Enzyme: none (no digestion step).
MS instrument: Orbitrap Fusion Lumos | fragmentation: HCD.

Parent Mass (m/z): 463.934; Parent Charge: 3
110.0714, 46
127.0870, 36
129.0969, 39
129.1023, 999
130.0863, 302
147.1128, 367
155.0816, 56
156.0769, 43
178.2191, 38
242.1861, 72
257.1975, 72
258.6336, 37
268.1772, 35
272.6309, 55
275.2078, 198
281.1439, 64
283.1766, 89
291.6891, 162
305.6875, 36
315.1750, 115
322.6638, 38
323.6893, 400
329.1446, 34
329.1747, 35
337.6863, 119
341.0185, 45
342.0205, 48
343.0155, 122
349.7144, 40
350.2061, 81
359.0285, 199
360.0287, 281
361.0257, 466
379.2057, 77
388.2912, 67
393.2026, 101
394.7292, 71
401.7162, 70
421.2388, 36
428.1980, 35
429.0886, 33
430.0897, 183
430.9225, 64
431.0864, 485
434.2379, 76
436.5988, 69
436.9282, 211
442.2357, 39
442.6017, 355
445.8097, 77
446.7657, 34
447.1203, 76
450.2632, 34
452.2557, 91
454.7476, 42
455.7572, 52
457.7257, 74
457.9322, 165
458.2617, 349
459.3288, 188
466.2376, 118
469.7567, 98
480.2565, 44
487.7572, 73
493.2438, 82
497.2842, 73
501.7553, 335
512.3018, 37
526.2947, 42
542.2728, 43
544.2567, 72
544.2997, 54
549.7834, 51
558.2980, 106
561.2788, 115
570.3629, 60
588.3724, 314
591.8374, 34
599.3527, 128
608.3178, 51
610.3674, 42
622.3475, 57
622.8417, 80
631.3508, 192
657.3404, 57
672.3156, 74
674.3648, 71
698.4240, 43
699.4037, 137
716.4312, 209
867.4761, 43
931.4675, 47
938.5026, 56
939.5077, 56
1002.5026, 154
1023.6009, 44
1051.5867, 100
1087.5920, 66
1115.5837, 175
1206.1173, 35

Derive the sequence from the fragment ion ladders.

The precursor m/z of 463.934 at charge 3+ translates to a neutral mass of 1388.780 Da.

y ladder from the C-terminus, baseline water + proton = 19.018:
y1 147.1128: +128.0950 = K
y2 275.2078: +128.0950 = K
y3 388.2912: +113.0834 = L/I
y4 459.3288: +71.0376 = A
y5 588.3724: +129.0436 = E
y6 716.4312: +128.0588 = Q
From the end of the y ladder to the whole peptide (MH+): 673.36 = a stretch of undetermined residues

From a start of one proton (1.007), the b ions read from the N-terminal end:
b? 561.2788: +560.2715 = a stretch of undetermined residues
b? 674.3648: +113.0860 = L/I
b? 931.4675: +257.1027 = a mass that would fit A + W, or E + Q
b? 1002.5026: +71.0351 = A
b? 1115.5837: +113.0811 = L/I
Gap from the last b ion to MH+ - H2O: 256.19 = a mass that would fit K + K

From these steps alone: (560.2715 Da)LQEALKK. Each L may be isoleucine.

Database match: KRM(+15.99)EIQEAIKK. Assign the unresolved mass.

- KRM(+15.99)E: calculated 560.274, observed 560.2715
Calculated mass 1388.781 Da; observed 1388.780 Da.

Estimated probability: 0.99
Peak identities: y1 147.1128, y2 275.2078, y3 388.2912, y4 459.3288, y5 588.3724, y6 716.4312, y10++ 631.3508, y10+++ 421.2388, b4 561.2788, b4++ 281.1439, b5 674.3648, b5++ 337.6863, b6++ 401.7162, b7 931.4675, b7++ 466.2376, b8 1002.5026, b8++ 501.7553, b9 1115.5837, b9++ 558.2980, b10++ 622.3475, y1-H2O 129.1023, y1-NH3 130.0863, y2-H2O 257.1975, y5-H2O 570.3629, y6-H2O 698.4240, y6-NH3 699.4037, y6-H2O++ 349.7144, y6-NH3++ 350.2061, y9-H2O++ 544.2997, y10-CH4SO++ 599.3527, y10-NH3++ 622.8417, b2-NH3 268.1772, b4-CH4SO 497.2842, b4-NH3 544.2567, b4-NH3++ 272.6309, b5-CH4SO 610.3674, b5-NH3 657.3404, b5-NH3++ 329.1747, b6-NH3++ 393.2026, b7-NH3++ 457.7257, b8-CH4SO 938.5026, b8-NH3++ 493.2438, b9-CH4SO 1051.5867, b9-NH3++ 549.7834, a9 1087.5920, p-CH4SO+++ 442.6017, p-H2O+++ 457.9322, p-NH3+++ 458.2617, internal-IK 242.1861, internal-QEA 329.1446, b8-CH4SO isotope 939.5077